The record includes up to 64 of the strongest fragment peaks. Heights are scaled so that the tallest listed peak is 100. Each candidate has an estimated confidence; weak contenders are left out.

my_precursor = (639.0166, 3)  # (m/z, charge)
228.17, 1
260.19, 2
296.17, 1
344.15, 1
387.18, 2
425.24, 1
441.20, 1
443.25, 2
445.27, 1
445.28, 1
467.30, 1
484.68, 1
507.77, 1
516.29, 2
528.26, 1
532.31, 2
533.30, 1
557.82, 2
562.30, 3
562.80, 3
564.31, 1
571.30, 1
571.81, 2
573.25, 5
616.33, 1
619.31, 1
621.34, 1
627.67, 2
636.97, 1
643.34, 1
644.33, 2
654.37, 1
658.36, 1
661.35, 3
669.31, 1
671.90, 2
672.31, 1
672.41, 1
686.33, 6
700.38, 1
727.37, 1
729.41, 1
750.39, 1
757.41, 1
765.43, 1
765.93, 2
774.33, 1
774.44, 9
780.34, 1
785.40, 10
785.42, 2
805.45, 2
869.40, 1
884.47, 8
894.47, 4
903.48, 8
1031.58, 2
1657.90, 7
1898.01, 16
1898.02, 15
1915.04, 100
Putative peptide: KEEADLVVKEIESLGQK, near certain
Theoretical neutral mass: 1914.0310 Da | Error: -1.6 ppm | Backbone bonds with an ion: 12 of 16 | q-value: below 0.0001 | Taxon: Flavobacterium johnsoniae
Annotation: 387.18: b3, 441.20: b4-NH3, 443.25: int(IESL), 445.28: y4, 507.77: y9-NH3++, 516.29: y9++, 532.31: y5, 562.30: b10-H2O++, 562.80: b10-NH3++, 571.30: b10++, 573.25: b5, 643.34: y6-H2O, 644.33: y6-NH3, 661.35: y6, 669.31: b6-NH3, 671.90: y12++, 686.33: b6, 727.37: b13-NH3++, 729.41: y13++, 757.41: y7-NH3, 774.44: y7, 785.40: b7, 884.47: b8, 903.48: y8, 1031.58: y9, 1657.90: y15, 1915.04: parent

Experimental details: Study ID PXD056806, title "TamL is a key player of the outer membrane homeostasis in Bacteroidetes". The sample is from Flavobacterium johnsoniae. Recorded for this sample: medium: CYE medium. Cleaved with trypsin. The measurements were made on timsTOF Pro.